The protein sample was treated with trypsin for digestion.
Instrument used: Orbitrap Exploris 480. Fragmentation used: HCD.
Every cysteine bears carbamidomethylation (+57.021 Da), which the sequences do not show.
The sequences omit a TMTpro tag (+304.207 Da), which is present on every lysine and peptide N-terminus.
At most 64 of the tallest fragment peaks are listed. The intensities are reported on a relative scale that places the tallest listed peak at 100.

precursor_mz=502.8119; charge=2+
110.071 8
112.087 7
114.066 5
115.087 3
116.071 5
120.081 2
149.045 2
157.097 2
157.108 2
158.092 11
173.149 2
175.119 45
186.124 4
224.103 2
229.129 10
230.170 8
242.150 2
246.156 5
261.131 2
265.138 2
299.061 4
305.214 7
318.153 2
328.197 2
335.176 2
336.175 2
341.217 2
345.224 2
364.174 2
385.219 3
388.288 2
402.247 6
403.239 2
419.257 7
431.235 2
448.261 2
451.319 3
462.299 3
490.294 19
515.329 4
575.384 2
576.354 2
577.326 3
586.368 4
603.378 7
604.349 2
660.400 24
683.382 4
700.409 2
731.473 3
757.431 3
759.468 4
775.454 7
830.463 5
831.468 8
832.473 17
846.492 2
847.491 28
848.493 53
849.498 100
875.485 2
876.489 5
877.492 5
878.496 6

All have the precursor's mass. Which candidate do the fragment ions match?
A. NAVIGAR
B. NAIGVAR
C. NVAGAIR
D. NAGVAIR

Option B. Match counts for b and y ions: 7 for A, 11 for B, 3 for C and 5 for D.

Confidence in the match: near certain, 99%
Peaks accounted for:
  175.119 y1+ +R
  246.156 y2+ +A
  345.224 y3+ +V
  402.247 y4+ +G
  515.329 y5+ +I
  586.368 y6+ +A
  419.257 b1+ +N
  490.294 b2+ +A
  603.378 b3+ +I
  660.400 b4+ +G
  759.468 b5+ +V
  157.108 y1-H2O+
  158.092 y1-NH3+
  229.129 y2-NH3+
  328.197 y3-NH3+
  385.219 y4-NH3+
  462.299 a2+
  575.384 a3+
  731.473 a5+
  242.150 internal-AIG
  341.217 internal-AIGV
  112.087 R-NH3 immonium
  305.214 cleaved tag